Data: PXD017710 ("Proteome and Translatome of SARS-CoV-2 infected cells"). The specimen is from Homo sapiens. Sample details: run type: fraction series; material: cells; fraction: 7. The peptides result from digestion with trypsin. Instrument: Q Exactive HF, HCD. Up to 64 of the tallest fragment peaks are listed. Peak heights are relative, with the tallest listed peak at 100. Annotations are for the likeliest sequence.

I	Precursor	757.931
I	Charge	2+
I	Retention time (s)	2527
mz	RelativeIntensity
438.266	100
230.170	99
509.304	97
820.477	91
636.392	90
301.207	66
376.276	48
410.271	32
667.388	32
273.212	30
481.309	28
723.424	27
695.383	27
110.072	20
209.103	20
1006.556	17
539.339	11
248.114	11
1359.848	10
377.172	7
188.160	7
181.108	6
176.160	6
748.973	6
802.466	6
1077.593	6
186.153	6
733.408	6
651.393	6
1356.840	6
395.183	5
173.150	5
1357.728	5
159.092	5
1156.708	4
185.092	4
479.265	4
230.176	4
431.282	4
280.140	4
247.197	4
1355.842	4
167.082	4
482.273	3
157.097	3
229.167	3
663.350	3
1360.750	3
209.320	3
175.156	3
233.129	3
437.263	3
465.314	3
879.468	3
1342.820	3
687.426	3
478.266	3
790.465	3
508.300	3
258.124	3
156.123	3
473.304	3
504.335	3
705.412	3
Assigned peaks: y(1) at 376.276; y(2) at 539.339; y(3) at 636.392; y(4) at 723.424; y(5) at 820.477; y(6) at 1006.556; y(7) at 1077.593; b(1) at 301.207; b(2) at 438.266; b(3) at 509.304; b(4) at 695.383; b(6) at 879.468; y(4)-H2O at 705.412; y(5)-H2O at 802.466; a(1) at 273.212; a(2) at 410.271; a(3) at 481.309; a(4) at 667.388; int. PS-CO at 157.097; int. PS-H2O at 167.082; int. HA-CO at 181.108; int. PS at 185.092; int. HA at 209.103; int. AW at 258.124; int. HAW at 395.183; immonium H at 110.072; immonium W at 159.092; tag ion at 230.170
Best match: (tmt)-AHAWPSPYK(tmt) (99%)
Monoisotopic mass: 1513.8447 Da
Cleavages seen: 8 of 8
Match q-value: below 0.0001
From protein: Retinoic acid-induced protein 3 (GPRC5A, Q8NFJ5)
Position in protein: 340-348
Protein's organism: Homo sapiens
Observed mass: 1513.847 Da
Order taken from the database: none